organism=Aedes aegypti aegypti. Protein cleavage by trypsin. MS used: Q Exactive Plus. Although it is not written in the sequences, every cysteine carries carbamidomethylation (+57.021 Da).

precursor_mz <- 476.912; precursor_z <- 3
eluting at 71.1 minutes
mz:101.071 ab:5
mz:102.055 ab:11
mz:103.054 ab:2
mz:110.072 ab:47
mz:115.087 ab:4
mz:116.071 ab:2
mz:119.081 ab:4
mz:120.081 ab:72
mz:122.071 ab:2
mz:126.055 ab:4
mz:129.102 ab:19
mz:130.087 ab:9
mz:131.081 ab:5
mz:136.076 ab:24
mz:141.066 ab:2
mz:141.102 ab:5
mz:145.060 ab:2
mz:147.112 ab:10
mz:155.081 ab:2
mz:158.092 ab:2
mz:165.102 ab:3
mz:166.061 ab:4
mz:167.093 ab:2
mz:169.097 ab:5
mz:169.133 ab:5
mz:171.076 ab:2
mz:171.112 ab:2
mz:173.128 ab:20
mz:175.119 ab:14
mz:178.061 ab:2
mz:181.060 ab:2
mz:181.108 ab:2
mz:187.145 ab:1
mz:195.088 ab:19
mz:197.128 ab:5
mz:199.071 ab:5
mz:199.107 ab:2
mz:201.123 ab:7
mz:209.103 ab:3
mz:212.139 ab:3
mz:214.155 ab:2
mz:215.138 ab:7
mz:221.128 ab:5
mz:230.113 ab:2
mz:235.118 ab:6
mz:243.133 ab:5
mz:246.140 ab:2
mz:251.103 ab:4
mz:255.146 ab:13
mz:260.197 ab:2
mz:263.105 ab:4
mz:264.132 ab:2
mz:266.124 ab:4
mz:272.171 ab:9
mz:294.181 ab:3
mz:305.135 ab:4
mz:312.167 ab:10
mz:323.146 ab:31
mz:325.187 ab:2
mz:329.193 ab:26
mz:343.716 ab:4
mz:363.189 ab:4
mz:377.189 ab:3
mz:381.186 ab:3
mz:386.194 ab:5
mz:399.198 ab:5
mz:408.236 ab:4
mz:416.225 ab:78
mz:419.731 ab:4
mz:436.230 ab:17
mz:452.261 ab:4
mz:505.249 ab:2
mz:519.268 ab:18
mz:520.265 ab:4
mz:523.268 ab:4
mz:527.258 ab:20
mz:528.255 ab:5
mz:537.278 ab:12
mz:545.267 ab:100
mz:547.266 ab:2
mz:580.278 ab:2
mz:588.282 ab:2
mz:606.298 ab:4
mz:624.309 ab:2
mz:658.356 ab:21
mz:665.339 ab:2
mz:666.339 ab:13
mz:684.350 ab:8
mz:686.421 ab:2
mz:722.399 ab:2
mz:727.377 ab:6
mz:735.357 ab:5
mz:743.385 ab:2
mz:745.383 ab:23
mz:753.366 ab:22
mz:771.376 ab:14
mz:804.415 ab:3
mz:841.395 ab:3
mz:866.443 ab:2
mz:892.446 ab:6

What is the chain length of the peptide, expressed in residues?
The peptide is 13 residues long.

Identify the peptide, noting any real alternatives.
GHQITFSIESGPR
Match confidence: 0.99

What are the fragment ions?
y1 (175.119); y2 (272.171); y3 (329.193); y3²⁺ (165.102); y4 (416.225); y5 (545.267); y6 (658.356); y7 (745.383); y8 (892.446); b2 (195.088); b3 (323.146); b4 (436.230); b5 (537.278); b6 (684.350); b7 (771.376); b7²⁺ (386.194); y1-NH3 (158.092); y2-NH3 (255.146); y3-NH3 (312.167); y4-NH3 (399.198); y5-H2O (527.258); y5-H2O²⁺ (264.132); y7-H2O (727.377); b3-H2O (305.135); b5-H2O (519.268); b6-H2O (666.339); b7-H2O (753.366); b7-H2O²⁺ (377.189); b8-H2O (866.443); a2 (167.093); a4 (408.236); a7 (743.385); SG internal (145.060); GP internal (155.081); SI-CO internal (173.128); IT-CO internal (187.145); IT-H2O internal (197.128); SI internal (201.123); IT internal (215.138); IE internal (243.133); HQ internal (266.124); imm. Q (101.071); imm. E (102.055); imm. H (110.072); imm. F (120.081)

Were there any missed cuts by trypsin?
The peptide contains none.

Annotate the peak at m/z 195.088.
m/z 195.088 is b2: the first 2 residues (GH), charge 1+.

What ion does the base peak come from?
You are looking at y5 at m/z 545.267, which corresponds to the last 5 residues (ESGPR), charge 1+.